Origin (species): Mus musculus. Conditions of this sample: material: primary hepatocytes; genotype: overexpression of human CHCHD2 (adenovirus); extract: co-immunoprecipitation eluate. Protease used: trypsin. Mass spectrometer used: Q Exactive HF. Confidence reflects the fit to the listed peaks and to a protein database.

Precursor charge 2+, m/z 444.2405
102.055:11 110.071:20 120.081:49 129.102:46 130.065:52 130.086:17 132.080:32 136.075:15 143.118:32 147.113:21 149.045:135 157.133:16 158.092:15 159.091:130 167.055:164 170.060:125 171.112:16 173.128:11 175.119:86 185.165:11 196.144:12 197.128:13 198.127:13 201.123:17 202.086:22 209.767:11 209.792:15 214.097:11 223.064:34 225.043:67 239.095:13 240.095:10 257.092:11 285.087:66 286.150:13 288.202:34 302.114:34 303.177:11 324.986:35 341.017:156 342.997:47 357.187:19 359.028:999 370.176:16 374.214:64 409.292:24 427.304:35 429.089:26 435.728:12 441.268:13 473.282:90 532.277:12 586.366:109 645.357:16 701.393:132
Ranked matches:
* WDIVAQR [99%]
Mods: none | Monoisotopic mass: 886.4661 Da | Precursor mass error: +0.4 ppm | Matched intensity: 22% | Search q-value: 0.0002 | Protein's organism: Mus musculus | Precursor neutral mass: 886.466 Da
Labelled peaks:
102.055 11 ?
110.071 20 ?
120.081 49 ?
129.102 46 ?
130.065 52 ?
130.086 17 ?
132.080 32 ?
136.075 15 ?
143.118 32 ?
147.113 21 ?
149.045 135 ?
157.133 16 ?
158.092 15 y1-NH3
159.091 130 imm. W
167.055 164 ?
170.060 125 ?
171.112 16 ?
173.128 11 ?
175.119 86 y1
185.165 11 ?
196.144 12 ?
197.128 13 ?
198.127 13 ?
201.123 17 ?
202.086 22 ?
209.767 11 ?
209.792 15 ?
214.097 11 ?
223.064 34 ?
225.043 67 ?
239.095 13 ?
240.095 10 ?
257.092 11 ?
285.087 66 ?
286.150 13 y2-NH3
288.202 34 ?
302.114 34 b2
303.177 11 y2
324.986 35 ?
341.017 156 ?
342.997 47 ?
357.187 19 y3-NH3
359.028 999 ?
370.176 16 ?
374.214 64 y3
409.292 24 ?
427.304 35 ?
429.089 26 ?
435.728 12 precursor-NH3++
441.268 13 ?
473.282 90 y4
532.277 12 ?
586.366 109 y5
645.357 16 ?
701.393 132 y6